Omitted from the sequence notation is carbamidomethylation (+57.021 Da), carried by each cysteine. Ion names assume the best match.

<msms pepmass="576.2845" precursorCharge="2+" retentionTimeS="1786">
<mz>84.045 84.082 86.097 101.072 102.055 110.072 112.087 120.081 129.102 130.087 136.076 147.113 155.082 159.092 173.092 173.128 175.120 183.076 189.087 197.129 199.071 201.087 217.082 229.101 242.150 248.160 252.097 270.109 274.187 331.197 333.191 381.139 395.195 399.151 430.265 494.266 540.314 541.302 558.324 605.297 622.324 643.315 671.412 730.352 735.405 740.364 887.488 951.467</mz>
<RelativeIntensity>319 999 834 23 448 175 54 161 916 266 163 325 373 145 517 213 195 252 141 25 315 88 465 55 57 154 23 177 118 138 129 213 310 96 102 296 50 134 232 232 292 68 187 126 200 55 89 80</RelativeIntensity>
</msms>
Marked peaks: K-17 immonium at 84.08, y1-18 at 129.10, L/I immonium at 86.10, a2 at 173.09, SE internal at 217.08, a1 at 102.06, y1 at 147.11, E-18 immonium at 84.05, SE-18 internal at 199.07, y3 at 395.20, y4 at 494.27, y5 at 622.32, y1-17 at 130.09, b2-18 at 183.08, y5-64 at 558.32, y5-17 at 605.30, y6 at 735.41, y6-64 at 671.41, b3-18 at 270.11, y2 at 248.16, SE-28 internal at 189.09, y3-64 at 331.20, y4-64 at 430.27, b4-18 at 399.15, y8-64 at 887.49, b2 at 201.09, IQ internal at 242.15, Q immonium at 101.07
Possible peptides:
1. EASEIQVM[Oxidation]TK: 99%
Mods: oxidation on M8
Chemical formula: C47H82N12O19S
Calculated monoisotopic mass: 1150.5540 Da
Mass error: +0.4 ppm
Bonds covered: 7 of 9

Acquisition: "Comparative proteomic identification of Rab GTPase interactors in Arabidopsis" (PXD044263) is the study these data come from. Species of origin: Arabidopsis thaliana. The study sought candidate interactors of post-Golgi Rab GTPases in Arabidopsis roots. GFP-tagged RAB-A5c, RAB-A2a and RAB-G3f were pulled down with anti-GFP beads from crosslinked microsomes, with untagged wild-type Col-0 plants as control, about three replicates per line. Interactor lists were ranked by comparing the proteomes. The protease here was trypsin. Data acquired on Q Exactive.